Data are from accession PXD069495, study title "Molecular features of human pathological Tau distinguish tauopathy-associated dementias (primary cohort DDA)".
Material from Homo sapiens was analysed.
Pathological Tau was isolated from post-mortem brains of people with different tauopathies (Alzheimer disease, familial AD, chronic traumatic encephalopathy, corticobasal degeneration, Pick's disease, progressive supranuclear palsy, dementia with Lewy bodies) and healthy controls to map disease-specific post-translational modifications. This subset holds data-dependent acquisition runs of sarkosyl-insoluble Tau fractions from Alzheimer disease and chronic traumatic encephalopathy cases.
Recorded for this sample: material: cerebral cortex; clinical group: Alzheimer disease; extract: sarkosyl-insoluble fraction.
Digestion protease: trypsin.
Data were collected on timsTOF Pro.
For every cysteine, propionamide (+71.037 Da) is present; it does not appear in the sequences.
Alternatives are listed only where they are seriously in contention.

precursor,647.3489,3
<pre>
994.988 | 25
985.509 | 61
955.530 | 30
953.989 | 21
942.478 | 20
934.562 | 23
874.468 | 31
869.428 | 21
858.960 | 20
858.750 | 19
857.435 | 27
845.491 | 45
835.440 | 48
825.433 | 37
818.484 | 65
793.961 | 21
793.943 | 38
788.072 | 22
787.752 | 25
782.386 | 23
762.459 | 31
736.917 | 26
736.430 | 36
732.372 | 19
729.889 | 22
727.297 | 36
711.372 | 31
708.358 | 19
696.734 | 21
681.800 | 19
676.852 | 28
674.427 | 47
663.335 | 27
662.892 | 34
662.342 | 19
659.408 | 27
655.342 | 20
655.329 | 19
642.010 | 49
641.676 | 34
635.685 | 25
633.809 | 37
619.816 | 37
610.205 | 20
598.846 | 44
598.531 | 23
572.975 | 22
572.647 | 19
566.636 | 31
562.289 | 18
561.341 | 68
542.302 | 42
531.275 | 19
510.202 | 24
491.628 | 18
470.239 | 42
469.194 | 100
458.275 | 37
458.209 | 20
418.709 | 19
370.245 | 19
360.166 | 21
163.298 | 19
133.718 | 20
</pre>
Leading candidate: (-18.01)-ELEDFKLQHGSILGFPK (likely, 70%)
Neutral mass: 1939.025 Da
Ions assigned: 370.245 int KLQ | 469.194 b4 | 542.302 y10^2 | 561.341 y5 | 572.647 y15^3 | 598.846 y11^2 | 633.809 b11^2 | 641.676 parent-17^3 | 642.010 parent-17^3 isotope | 662.892 y12^2 | 674.427 y6 | 736.430 y13^2 | 793.943 y14^2 | 818.484 y8 | 857.435 b7 | 955.530 y9 | 985.509 b8